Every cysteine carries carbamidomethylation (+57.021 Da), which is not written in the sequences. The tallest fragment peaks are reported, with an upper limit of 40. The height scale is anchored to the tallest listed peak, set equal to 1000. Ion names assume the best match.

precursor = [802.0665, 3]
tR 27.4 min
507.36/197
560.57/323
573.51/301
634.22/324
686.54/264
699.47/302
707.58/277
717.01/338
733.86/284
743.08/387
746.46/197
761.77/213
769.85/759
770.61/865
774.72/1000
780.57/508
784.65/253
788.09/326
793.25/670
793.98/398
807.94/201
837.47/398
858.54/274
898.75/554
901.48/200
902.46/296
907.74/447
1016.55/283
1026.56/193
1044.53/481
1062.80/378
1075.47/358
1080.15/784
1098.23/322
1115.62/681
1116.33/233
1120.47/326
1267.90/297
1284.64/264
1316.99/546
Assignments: 573.51 -> y5 | 1116.33 -> y10 | 1284.64 -> y12 | 858.54 -> y16²⁺ | 1016.55 -> y19²⁺ | 1120.47 -> b10 | 1044.53 -> b19²⁺ | 1080.15 -> b20²⁺ | 1115.62 -> b21²⁺ | 707.58 -> y13-H2O²⁺ | 686.54 -> y6 or b13-H2O²⁺ | 902.46 -> y8 or b8
Top hit: DKESQTVNAM[Oxidation]PATISELQQAAR
Reliability: 99%
Mods: oxidation on M10
Molecular formula: C98H166N30O38S
Theoretical neutral mass: 2403.1700 Da
Error: +3.2 ppm
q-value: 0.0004
Protein match: Cell division protein ZapA (C8U37_109130, A0A2T5IKL0)
Residues: 180-201
Neutral mass: 2403.178 Da

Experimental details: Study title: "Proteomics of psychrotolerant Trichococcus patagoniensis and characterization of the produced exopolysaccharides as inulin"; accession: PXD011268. Material from Trichococcus patagoniensis was analysed. The study examines cold adaptation in the psychrotolerant bacterium Trichococcus patagoniensis, which grows best at 30 °C but can grow below 0 °C and produces exopolysaccharide in the cold. Proteomes of cells grown at 0 °C and 30 °C were compared in quadruplicate cultures. Each sample was split into 4 gel slices, and the exopolysaccharide was characterised. The sample: strain: DSM 18806T; material: cells; treatment: growth at 30 °C; extract: French press lysate, in-gel tryptic digest; fraction: gel slice c. Peptides were produced with trypsin as the protease. Fragmentation was carried out by CID, with LTQ Orbitrap as the instrument. Low-resolution MS/MS; allow 0.5 m/z on fragment masses.